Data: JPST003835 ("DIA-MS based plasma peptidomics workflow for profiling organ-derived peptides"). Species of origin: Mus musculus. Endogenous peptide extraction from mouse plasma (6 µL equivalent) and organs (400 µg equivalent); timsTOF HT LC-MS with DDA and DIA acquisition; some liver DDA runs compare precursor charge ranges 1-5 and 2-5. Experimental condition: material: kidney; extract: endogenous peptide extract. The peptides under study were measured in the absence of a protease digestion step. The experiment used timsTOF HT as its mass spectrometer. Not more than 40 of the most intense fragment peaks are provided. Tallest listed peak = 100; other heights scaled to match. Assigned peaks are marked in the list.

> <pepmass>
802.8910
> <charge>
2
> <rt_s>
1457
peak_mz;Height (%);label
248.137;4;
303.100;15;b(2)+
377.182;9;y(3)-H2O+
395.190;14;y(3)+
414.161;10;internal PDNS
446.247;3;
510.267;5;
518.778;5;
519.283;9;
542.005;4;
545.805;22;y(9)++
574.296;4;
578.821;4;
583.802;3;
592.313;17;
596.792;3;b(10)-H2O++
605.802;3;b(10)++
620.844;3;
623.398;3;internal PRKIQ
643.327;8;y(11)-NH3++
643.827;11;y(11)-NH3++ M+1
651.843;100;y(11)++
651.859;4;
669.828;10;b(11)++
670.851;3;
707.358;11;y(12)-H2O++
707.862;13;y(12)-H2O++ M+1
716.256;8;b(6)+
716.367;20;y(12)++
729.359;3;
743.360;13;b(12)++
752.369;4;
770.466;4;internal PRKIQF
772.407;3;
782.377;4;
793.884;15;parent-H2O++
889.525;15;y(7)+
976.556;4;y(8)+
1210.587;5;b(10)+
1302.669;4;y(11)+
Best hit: [+42.0106]-MEPDNSPRKIQFT
Conf.: secure
Modified residues: acetylation on the N-terminus | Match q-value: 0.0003 | Source protein: Protein phosphatase 1 regulatory subunit 1A (Ppp1r1a, Q9ERT9) | Species: Mus musculus | Measured neutral mass: 1603.767 Da